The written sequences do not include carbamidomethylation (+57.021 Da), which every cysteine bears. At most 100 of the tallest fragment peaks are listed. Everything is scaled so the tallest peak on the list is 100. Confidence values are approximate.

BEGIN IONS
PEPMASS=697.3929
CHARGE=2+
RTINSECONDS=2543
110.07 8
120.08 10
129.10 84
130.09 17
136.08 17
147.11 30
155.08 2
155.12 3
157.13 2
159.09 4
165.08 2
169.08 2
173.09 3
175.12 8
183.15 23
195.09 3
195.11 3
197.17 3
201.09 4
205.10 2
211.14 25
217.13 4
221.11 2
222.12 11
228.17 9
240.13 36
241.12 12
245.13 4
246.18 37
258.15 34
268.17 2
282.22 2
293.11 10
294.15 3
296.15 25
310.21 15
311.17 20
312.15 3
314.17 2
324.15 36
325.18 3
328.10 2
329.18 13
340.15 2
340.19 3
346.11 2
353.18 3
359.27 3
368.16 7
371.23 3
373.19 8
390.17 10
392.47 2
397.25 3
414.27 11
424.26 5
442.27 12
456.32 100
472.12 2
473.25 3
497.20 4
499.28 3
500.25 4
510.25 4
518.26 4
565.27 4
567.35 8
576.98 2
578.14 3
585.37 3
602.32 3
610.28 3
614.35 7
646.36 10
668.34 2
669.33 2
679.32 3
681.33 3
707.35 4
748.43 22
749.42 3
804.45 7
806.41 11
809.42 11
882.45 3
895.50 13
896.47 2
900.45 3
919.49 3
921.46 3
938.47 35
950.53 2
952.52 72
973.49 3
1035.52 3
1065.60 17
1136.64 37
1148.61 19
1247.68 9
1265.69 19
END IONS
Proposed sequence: KEAIGFYEPIVK (99%)
Mods: none; Elemental formula: C67H104N14O18; Calculated mass: 1392.7653 Da; Bonds covered: 11 of 11; Neutral mass: 1392.771 Da
Annotation:
| m/z | ion |
|---|---|
| 120.08 | imm(F) |
| 129.10 | y1-H2O |
| 130.09 | y1-NH3 |
| 136.08 | imm(Y) |
| 147.11 | y1 |
| 173.09 | EA-CO internal |
| 183.15 | PI-CO internal |
| 201.09 | EA internal |
| 205.10 | GF internal |
| 211.14 | PI internal |
| 228.17 | y2-H2O |
| 240.13 | b2-H2O |
| 241.12 | b2-NH3 |
| 246.18 | y2 |
| 258.15 | b2 |
| 293.11 | YE internal |
| 310.21 | PIV internal |
| 311.17 | b3-H2O |
| 314.17 | EAI internal |
| 329.18 | b3 |
| 340.19 | EPI internal |
| 359.27 | y3 |
| 368.16 | GFY internal |
| 390.17 | YEP internal |
| 414.27 | a4 |
| 424.26 | b4-H2O |
| 442.27 | b4 |
| 456.32 | y4 |
| 497.20 | GFYE internal |
| 518.26 | b9 2+ |
| 567.35 | y5-H2O |
| 585.37 | y5 |
| 646.36 | b6 |
| 748.43 | y6 |
| 809.42 | b7 |
| 895.50 | y7 |
| 938.47 | b8 |
| 952.52 | y8 |
| 1035.52 | b9 |
| 1065.60 | y9 |
| 1136.64 | y10 |
| 1148.61 | b10 |
| 1247.68 | b11 |
| 1265.69 | y11 |

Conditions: The material is from Homo sapiens. Spectra were acquired by HCD fragmentation.